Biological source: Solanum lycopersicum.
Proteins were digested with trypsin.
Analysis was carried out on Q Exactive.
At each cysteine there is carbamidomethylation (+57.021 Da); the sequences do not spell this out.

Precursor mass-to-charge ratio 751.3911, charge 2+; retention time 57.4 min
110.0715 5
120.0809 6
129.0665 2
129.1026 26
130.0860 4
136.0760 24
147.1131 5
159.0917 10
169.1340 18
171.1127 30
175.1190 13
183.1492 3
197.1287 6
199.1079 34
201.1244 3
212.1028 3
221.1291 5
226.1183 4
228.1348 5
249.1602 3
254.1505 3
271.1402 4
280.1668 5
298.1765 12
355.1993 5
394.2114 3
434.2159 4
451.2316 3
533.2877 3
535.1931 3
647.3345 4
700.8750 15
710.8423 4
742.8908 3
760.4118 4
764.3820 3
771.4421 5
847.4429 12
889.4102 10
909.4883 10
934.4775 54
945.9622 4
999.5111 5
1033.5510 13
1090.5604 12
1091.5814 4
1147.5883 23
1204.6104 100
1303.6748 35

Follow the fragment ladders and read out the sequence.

With a charge of 2+, the precursor at m/z 751.3911 amounts to 1500.768 Da as a neutral molecule.

The y ladder begins at 19.018 (water plus a proton) and is read from the C-terminus:
y1 175.1190: +156.1012 = R
y3 434.2159: +259.0969 = a gap that fits C(+57.02) + V, or M + Q (order open)
y4 533.2877: +99.0718 = V
y5 647.3345: +114.0468 = N
y6 760.4118: +113.0773 = L/I
y7 847.4429: +87.0311 = S
y8 934.4775: +87.0346 = S
y9 1033.5510: +99.0735 = V
y10 1090.5604: +57.0094 = G
y11 1147.5883: +57.0279 = G
y12 1204.6104: +57.0221 = G
y13 1303.6748: +99.0644 = V
Gap between the last y ion and the whole peptide (MH+): 198.10 = a gap that fits P + T (order open)

b series, N-terminal end first, starting from the mass of a proton (1.007):
b2 199.1079: +198.1006 = a gap that fits P + T (order open)
b3 298.1765: +99.0686 = V
b4 355.1993: +57.0228 = G

Combined: [198.1006]VGGGVSSLNV[259.0969]R. These steps give only the mass of each gap. I and L are not distinguished.

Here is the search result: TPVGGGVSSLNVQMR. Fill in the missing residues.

The gap of 198.1006 is TP, calculated 198.100.
The gap of 259.0969 is QM, calculated 259.099.
Peptide mass: 1500.772 Da (calculated).

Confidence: 0.99
Fragment matches:
1204.6104 y12
934.4775 y8
1303.6748 y13
199.1079 b2
171.1127 a2
1147.5883 y11
169.1340 int PV-CO
700.8750 y14(2+)
1033.5510 y9
175.1190 y1
1090.5604 y10
847.4429 y7
298.1765 b3
197.1287 int PV
228.1348 int LN
355.1993 b4
280.1668 b3-H2O
760.4118 y6
647.3345 y5
434.2159 y3
271.1402 int VGGG
451.2316 b6-H2O
742.8908 parent-NH3(2+)
254.1505 int PVG
533.2877 y4
394.2114 b5-H2O
201.1244 int SL